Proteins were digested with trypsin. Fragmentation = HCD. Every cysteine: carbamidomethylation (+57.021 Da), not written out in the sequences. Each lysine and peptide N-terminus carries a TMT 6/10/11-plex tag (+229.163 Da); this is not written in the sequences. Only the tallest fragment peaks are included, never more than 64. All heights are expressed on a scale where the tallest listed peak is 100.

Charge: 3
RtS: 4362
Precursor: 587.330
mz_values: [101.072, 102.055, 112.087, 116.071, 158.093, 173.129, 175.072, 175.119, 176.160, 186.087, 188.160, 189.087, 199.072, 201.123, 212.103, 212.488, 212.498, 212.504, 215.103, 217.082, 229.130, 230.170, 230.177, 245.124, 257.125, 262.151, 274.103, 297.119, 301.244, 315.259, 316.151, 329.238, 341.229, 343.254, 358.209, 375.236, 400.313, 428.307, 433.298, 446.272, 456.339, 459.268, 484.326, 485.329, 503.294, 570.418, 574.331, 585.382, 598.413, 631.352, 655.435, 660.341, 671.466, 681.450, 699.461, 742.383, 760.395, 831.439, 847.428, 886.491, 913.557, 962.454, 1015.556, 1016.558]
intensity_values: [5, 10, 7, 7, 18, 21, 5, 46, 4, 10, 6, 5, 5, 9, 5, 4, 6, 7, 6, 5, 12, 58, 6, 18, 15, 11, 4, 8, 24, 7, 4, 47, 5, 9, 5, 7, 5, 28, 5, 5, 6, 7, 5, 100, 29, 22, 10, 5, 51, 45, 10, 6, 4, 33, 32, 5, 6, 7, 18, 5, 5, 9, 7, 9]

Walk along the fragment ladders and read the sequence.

Precursor (3+) at m/z 587.330: neutral mass 1758.968 Da.

y series read C-terminus first; origin at water plus a proton (19.018):
y1 175.119: +156.101 = R
y2 262.151: +87.032 = S
y3 375.236: +113.085 = L/I
y4 446.272: +71.036 = A
y5 503.294: +57.022 = G
y6 574.331: +71.037 = A
y7 631.352: +57.021 = G
y8 760.395: +129.043 = E
y9 847.428: +87.033 = S
y10 962.454: +115.026 = D
MH+ - last y ion: 797.52 = residues left unassigned

b series, reading in from the N-terminus, initial value a proton (1.007):
b1 329.238: +328.231 = V with the terminal +229.16
b2 428.307: +99.069 = V
b3 485.329: +57.022 = G
b4 598.413: +113.084 = L/I
b5 699.461: +101.048 = T
b7 913.557: +214.096 = possibly D + V (order not shown)

b 699.461 plus y 962.454 differs from the neutral mass plus two protons by 99.07 = V

The matched peptide is VVGITVDSEGAGAISR, calculated mass 1758.968 Da. Caveat: nothing in these steps tells L from I.

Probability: 0.99
Fragment matches:
102.06 → immonium E
112.09 → immonium R-NH3
158.09 → y1-NH3
173.13 → TV-CO internal
175.12 → y1
186.09 → GAG internal
189.09 → SE-CO internal
199.07 → SE-H2O internal
201.12 → TV internal
215.10 → VD internal
217.08 → SE internal
230.17 → intact tag
245.12 → y2-NH3
257.13 → GAGA internal
262.15 → y2
274.10 → SEG internal
301.24 → a1
316.15 → TVD internal
329.24 → b1
358.21 → y3-NH3
375.24 → y3
400.31 → a2
428.31 → b2
446.27 → y4
485.33 → b3
503.29 → y5
570.42 → a4
574.33 → y6
598.41 → b4
631.35 → y7
671.47 → a5
681.45 → b5-H2O
699.46 → b5
742.38 → y8-H2O
760.40 → y8
847.43 → y9
913.56 → b7
962.45 → y10